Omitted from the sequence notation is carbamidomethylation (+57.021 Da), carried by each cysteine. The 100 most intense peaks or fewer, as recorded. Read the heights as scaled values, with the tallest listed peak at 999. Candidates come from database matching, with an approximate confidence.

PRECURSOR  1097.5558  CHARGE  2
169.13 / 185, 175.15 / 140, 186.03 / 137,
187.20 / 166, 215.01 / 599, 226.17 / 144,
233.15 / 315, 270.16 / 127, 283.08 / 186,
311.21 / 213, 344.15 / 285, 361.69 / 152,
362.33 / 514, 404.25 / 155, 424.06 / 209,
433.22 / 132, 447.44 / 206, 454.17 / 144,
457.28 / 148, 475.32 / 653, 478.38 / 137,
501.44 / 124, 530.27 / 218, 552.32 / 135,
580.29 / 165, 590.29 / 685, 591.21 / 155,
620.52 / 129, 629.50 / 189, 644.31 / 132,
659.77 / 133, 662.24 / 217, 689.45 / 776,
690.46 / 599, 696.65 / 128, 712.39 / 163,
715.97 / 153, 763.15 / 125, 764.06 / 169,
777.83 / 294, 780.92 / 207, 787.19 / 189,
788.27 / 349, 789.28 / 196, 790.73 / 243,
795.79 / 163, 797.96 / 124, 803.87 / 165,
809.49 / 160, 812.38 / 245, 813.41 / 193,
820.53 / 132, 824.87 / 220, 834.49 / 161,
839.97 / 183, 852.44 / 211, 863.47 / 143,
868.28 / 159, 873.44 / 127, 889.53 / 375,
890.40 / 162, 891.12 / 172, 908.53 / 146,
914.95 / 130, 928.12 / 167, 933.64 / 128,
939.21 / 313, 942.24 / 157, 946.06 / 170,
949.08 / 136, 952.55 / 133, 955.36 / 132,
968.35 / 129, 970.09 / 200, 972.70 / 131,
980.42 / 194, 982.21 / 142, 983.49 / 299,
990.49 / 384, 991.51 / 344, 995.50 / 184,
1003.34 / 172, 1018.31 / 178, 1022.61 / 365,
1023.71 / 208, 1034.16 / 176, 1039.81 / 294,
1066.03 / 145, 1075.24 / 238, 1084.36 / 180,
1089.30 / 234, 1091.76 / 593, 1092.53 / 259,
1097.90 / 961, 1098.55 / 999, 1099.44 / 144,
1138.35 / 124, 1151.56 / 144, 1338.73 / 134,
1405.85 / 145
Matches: {"TLFIANEENATTTVVDAQTR": "near certain"}
Precursor error: +2.6 ppm
Matched intensity: 26%
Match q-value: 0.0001
Order not shown by the fragments: T1-L2, I4-E7, E8-A10, D16-A17, Q18-T19
Explained peaks:
ion	m/z
y1+	175.15
a2+	187.20
b2+	215.01
b3-H2O+	344.15
b3+	362.33
y3+	404.25
b4-H2O+ or y4-H2O+	457.28
y4+ or b4+	475.32
y5+	590.29
y5+ 13C	591.21
y6+	689.45
y7+	788.27
y8+	889.53
y9+	990.49
y10+	1091.76
y13+	1405.85

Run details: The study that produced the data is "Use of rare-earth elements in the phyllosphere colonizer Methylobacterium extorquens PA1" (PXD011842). Species sampled: Methylorubrum extorquens PA1. Sample details: strain: PA1; material: bacterial cells; setting: in planta (Arabidopsis thaliana phyllosphere). Protease used: trypsin. Instrument used: Orbitrap Fusion. Fragmentation used: HCD. Fragment tolerance: 0.5 m/z.